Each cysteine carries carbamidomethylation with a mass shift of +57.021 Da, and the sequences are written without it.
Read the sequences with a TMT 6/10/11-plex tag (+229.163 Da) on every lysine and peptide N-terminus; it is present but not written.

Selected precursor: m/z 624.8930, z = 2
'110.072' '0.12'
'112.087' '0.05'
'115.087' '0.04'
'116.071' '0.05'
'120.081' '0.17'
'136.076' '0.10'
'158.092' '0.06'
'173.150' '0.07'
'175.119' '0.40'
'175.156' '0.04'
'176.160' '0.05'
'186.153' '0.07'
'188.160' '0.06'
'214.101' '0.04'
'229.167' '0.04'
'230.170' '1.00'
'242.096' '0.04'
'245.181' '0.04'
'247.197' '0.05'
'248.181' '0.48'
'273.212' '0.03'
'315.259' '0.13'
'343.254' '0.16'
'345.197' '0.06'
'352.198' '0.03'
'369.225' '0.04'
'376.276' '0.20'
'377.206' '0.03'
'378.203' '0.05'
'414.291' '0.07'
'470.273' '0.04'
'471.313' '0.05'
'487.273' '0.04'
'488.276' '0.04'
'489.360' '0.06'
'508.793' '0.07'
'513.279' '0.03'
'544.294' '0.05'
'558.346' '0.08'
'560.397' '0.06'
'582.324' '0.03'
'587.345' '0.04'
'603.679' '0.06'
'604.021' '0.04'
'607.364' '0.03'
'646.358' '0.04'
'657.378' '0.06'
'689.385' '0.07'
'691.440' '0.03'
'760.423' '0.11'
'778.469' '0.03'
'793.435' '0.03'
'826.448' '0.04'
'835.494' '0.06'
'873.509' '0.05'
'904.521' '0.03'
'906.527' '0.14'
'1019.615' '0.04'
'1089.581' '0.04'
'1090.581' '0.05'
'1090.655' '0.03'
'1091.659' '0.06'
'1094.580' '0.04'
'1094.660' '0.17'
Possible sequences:
1. IAGSMAIK: 0.99
Backbone bonds with an ion: 7 of 7 | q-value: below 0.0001 | Protein match: Elongation factor G (fusA, Q31PV4) | Location: 583-590
Fragment annotation:
| m/z | ion |
|---|---|
| 230.170 | tag ion |
| 315.259 | a(1) |
| 343.254 | b(1) |
| 376.276 | y(1) |
| 414.291 | b(2) |
| 471.313 | b(3) |
| 489.360 | y(2) |
| 558.346 | b(4) |
| 560.397 | y(3) |
| 689.385 | b(5) |
| 691.440 | y(4) |
| 760.423 | b(6) |
| 778.469 | y(5) |
| 835.494 | y(6) |
| 873.509 | b(7) |
| 906.527 | y(7) |

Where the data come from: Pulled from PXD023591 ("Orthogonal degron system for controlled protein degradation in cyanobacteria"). Sample: Synechococcus elongatus PCC 7942 = FACHB-805. Experimental condition: strain: PCC 7942; method: TMT labelling, nanoLC-MS/MS Q Exactive HF-X, HCD DDA; mixed conditions: uninduced, 2 h induced, 4 h induced degron system (3 replicates each). Peptides were generated by digestion with trypsin.